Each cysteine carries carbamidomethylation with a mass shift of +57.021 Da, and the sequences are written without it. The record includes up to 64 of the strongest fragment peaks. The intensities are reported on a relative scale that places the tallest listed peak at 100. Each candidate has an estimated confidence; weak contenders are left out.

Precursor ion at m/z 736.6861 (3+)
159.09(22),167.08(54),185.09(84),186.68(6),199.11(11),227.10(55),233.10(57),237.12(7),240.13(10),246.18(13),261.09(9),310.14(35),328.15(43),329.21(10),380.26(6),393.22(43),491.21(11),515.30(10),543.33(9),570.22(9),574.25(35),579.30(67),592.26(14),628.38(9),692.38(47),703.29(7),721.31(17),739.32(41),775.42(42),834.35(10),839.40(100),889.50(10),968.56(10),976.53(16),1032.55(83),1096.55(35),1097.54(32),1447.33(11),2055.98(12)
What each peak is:
159.09: Imm-W
233.10: a2
246.18: y2
261.09: b2
310.14: internal-PET-H2O
328.15: internal-PET
393.22: y3
491.21: internal-PETY
515.30: y4-CH4SO
570.22: b5-H2O
579.30: y4
592.26: internal-PETYT
628.38: y5-CH4SO
692.38: y5
739.32: internal-PETYTF
775.42: y6-CH4SO
839.40: y6
1032.55: y9-CH4SO
1096.55: y9
Ranking:
  EMPETYTFLGSLM[+15.9949]LWM[+15.9949]VK, 0.90
Mods: oxidation on M13 and oxidation on M16
Chemical formula: C101H154N20O29S3
Calculated mass: 2207.0353 Da
Share of listed intensity explained: 63%
Bonds covered: 7 of 17
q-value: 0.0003
Protein match: NmrA-like domain-containing protein (SMACR_05656, A0A8S8ZG92)
Taxon: Sordaria macrospora
Observed mass: 2207.036 Da
Residues whose order the peaks leave open: E1-M2, P3-L9, G10-L12, V17-K18

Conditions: The sample is from Sordaria macrospora. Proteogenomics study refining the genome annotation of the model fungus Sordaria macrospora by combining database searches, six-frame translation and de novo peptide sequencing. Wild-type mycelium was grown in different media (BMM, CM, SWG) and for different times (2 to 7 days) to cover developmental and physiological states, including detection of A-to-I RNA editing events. Recorded for this sample: strain: R19027 (wild type); genotype: wild type; genome: PRJNA391581; material: mycelium; time: 7 days; medium: BMM liquid medium; method: trypsin digestion, pH 8. Proteolytic enzyme: trypsin.